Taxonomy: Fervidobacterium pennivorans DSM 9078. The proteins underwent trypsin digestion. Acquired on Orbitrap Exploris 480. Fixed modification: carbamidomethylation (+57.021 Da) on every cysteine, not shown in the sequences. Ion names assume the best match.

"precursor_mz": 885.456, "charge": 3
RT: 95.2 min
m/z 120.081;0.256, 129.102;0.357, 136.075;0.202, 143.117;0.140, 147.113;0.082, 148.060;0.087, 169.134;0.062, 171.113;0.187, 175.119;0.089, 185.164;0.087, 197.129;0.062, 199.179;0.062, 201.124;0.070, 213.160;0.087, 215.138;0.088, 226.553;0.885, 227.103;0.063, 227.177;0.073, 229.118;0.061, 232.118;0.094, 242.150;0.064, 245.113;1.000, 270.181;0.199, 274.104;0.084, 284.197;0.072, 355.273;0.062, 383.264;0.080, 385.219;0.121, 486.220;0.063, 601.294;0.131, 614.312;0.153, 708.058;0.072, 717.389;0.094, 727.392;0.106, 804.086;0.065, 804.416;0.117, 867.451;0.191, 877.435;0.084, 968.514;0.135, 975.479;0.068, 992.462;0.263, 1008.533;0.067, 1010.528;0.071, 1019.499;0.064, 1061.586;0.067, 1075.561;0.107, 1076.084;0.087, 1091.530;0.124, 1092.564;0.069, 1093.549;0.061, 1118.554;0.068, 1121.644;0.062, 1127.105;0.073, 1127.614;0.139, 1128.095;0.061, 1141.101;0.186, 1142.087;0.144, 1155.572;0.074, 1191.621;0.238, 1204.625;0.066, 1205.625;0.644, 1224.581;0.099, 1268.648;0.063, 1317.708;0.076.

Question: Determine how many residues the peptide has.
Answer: Its length is 22 residues.

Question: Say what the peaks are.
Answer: 148.060 [y1]; 245.113 [y2]; 1224.581 [y10]; 385.219 [b3]; 601.294 [b5]; 877.435 [b7]; 992.462 [b8]; 1091.530 [b9]; 1204.625 [b10]; 1317.708 [b11]; 968.514 [b16++]; 1141.101 [b19++]; 1205.625 [b20++]; 227.103 [y2-H2O]; 1010.528 [b17-NH3++]; 136.075 [imm(Y)]

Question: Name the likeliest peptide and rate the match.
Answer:
1. RLDTDYIDVLLLHRPDTLMEPE	near certain, 99%

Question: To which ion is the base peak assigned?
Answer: m/z 245.113 corresponds to y2, i.e. the last 2 residues (PE), charge 1+.

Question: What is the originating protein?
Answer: Oxidoreductase (Ferpe_1732, H9UE42), residues 104 to 125.

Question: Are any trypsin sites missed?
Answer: n = 1; after R1.